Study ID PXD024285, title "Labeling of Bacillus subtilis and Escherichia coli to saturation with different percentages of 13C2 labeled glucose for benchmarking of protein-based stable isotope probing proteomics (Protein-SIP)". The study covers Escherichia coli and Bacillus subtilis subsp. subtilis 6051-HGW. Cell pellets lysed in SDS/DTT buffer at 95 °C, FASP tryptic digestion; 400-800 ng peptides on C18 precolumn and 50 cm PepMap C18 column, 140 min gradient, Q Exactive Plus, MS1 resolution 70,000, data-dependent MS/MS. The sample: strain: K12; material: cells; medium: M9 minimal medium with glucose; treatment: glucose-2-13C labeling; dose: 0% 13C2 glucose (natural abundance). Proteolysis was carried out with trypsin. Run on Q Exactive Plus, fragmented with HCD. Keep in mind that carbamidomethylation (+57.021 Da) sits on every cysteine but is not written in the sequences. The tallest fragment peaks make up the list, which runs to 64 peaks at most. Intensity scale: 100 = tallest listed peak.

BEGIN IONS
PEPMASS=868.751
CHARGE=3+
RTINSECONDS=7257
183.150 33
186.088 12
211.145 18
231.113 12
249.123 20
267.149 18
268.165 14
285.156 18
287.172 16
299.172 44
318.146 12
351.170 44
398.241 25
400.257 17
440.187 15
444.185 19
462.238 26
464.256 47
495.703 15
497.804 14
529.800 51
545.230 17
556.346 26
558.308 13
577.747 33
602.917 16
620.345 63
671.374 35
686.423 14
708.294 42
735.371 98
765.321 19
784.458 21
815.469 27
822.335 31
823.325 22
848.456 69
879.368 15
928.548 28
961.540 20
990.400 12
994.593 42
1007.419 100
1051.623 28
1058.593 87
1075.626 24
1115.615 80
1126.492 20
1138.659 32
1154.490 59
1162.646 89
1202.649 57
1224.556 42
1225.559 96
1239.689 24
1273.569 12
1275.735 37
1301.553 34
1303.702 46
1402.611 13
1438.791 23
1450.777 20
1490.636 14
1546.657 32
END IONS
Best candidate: DRGDTYNGQFFTSGPLIDGVLGM(+15.99)K (secure, 99%)
Monoisotopic mass: 2603.2326 Da | Intensity explained: 71% | Bond coverage: 17 of 23 | Protein: Colicin I receptor (cirA, P17315) | Residues: 179-202
Fragment matches: 351.170 [y3 +GM(+15.99)K], 464.256 [y4 +L], 620.345 [y6 +GV], 735.371 [y7 +D], 848.456 [y8 +I], 961.540 [y9 +L], 1058.593 [y10 +P], 529.800 [y10 2+], 1115.615 [y11 +G], 558.308 [y11 2+], 1202.649 [y12 +S], 1303.702 [y13 +T], 1450.777 [y14 +F], 444.185 [b4], 545.230 [b5 +T], 708.294 [b6 +Y], 822.335 [b7 +N], 879.368 [b8 +G], 440.187 [b8 2+], 1007.419 [b9 +Q], 1154.490 [b10 +F], 577.747 [b10 2+], 1301.553 [b11 +F], 1402.611 [b12 +T], 1546.657 [b14 +SG], 287.172 [y3-CH4SO], 400.257 [y4-CH4SO], 556.346 [y6-CH4SO], 671.374 [y7-CH4SO], 784.458 [y8-CH4SO], 994.593 [y10-CH4SO], 497.804 [y10-CH4SO 2+], 1051.623 [y11-CH4SO], 1239.689 [y13-CH4SO], 990.400 [b9-NH3], 495.703 [b9-NH3 2+], 765.321 [b14-NH3 2+], 1126.492 [a10], 1273.569 [a11], 183.150 [internal-PL-CO], 186.088 [internal-GQ], 211.145 [internal-PL], 231.113 [internal-FT-H2O], 249.123 [internal-FT], 268.165 [internal-GPL]